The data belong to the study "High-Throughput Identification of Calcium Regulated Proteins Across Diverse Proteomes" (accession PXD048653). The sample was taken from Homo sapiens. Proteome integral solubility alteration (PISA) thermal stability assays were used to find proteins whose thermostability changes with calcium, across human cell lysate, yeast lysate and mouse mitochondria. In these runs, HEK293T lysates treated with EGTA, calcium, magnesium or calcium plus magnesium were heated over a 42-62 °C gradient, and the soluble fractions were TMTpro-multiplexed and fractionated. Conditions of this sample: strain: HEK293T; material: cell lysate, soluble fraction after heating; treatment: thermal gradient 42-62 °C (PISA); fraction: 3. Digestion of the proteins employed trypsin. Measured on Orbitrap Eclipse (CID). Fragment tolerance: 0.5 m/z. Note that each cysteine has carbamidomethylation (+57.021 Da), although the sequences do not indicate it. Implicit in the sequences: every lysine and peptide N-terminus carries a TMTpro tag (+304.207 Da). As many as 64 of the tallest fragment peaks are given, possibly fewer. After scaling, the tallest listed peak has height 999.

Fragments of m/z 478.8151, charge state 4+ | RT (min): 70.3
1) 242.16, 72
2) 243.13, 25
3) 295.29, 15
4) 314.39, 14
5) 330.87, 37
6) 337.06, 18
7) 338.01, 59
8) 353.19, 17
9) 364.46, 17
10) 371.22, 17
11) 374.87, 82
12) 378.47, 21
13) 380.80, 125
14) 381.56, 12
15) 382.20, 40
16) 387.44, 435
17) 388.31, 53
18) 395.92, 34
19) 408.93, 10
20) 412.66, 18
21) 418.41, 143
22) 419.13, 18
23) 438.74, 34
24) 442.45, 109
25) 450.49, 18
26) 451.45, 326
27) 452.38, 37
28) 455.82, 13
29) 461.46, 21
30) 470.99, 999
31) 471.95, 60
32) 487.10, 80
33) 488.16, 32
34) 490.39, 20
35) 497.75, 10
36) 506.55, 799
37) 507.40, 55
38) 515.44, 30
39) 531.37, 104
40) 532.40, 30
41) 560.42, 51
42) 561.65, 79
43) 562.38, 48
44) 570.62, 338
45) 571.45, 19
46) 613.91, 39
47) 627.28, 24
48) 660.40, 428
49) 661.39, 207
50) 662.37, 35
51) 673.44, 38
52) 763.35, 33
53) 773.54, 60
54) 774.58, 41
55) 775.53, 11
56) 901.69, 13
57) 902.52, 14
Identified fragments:
* 470.99 = y3++
* 506.55 = y4++
* 570.62 = y5++
* 380.80 = y5+++
* 418.41 = b1
* 531.37 = b2
* 660.40 = b3
* 773.54 = b4
* 387.44 = b4++
* 515.44 = b7++
* 442.45 = y2++ or b5-H2O++
* 451.45 = b5++ or y1
* 532.40 = b2 iso1
* 661.39 = b3 iso1
Leading candidate: LIELQAGKK
Confidence: secure, 99%
Lower-ranked matches: none
Modifications: only the fixed ones; Elemental formula: C69[13C]21H157N15[15N]6O22; Precursor error: -1.3 ppm; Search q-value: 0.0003; Source protein: Glucosidase 2 subunit beta (PRKCSH, P14314); Species: Homo sapiens